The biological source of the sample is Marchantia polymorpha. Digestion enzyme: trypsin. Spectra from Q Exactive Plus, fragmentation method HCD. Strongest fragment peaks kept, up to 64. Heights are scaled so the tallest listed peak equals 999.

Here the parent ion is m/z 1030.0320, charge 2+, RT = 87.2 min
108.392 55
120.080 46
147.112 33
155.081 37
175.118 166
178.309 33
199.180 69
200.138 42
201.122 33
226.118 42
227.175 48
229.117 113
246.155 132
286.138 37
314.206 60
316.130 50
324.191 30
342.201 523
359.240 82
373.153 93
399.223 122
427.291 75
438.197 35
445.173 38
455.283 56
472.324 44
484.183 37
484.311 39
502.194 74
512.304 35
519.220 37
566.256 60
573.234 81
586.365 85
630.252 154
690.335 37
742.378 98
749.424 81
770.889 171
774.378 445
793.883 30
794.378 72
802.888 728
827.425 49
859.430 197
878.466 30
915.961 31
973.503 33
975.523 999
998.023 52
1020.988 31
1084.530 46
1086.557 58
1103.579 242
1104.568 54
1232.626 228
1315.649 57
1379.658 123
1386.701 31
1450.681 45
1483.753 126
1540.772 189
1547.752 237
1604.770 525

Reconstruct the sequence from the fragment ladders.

Precursor m/z 1030.0320, charge 2+, neutral mass 2058.049 Da.

The y ions, taken from the C-terminus, build up from water plus a proton (19.018):
y1 175.118: +156.100 = R
y2 246.155: +71.037 = A
y3 359.240: +113.085 = L/I
y4 472.324: +113.084 = L/I
y5 586.365: +114.041 = N
y6 749.424: +163.059 = Y
y7 878.466: +129.042 = E
y8 975.523: +97.057 = P
y9 1103.579: +128.056 = Q
y10 1232.626: +129.047 = E
y11 1379.658: +147.032 = M(+15.99)
y12 1450.681: +71.023 = A
y13 1547.752: +97.071 = P
y14 1604.770: +57.018 = G
How far from the last y ion to MH+? 454.29 = a gap that this step does not resolve

b series, read from the N-terminus, starting from a proton (1.007):
b2 229.117: +228.110 = possibly D + L/I, or E + V, or M + P
b3 342.201: +113.084 = L/I
b4 455.283: +113.082 = L/I
b5 512.304: +57.021 = G
b? 827.425: +315.121 = possibly E + W
b? 1084.530: +257.105 = possibly A + W, or E + Q

Combined: [gap 228.110]LLGPAM[+15.9949]EQPEYNLLAR. These steps give only the mass of each gap. Leu and Ile weigh the same, so both are written L.

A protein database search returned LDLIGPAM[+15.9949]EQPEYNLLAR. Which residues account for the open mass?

228.110 = LD (calculated 228.111)
Total: 2058.046 Da calculated, 2058.049 Da from the precursor.

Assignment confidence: 99%
Peak labels: GP internal (155.081), y1 (175.118), LI-CO internal (199.180), a2 (201.122), QP internal (226.118), LI internal (227.175), b2 (229.117), y2 (246.155), a3 (314.206), PAM[+15.9949] internal (316.130), b3-H2O (324.191), b3 (342.201), y3 (359.240), GPAM[+15.9949] internal (373.153), DLIG internal (399.223), a4 (427.291), PAM[+15.9949]E internal (445.173), b4 (455.283), y4 (472.324), a5 (484.311), M[+15.9949]EQP internal (502.194), b5 (512.304), PAM[+15.9949]EQ internal (573.234), y5 (586.365), y11²⁺ (690.335), y13-CH4SO²⁺ (742.378), y6 (749.424), y14-CH4SO²⁺ (770.889), y13²⁺ (774.378), y14-H2O²⁺ (793.883), y14-NH3²⁺ (794.378), y14²⁺ (802.888), b8 (827.425), y15²⁺ (859.430), y7 (878.466), y8 (975.523), prec-CH4SO²⁺ (998.023), b10 (1084.530), y9-NH3 (1086.557), y9 (1103.579), y10 (1232.626), y11 (1379.658), y12-CH4SO (1386.701), y12 (1450.681), y13-CH4SO (1483.753), y14-CH4SO (1540.772), y13 (1547.752), y14 (1604.770)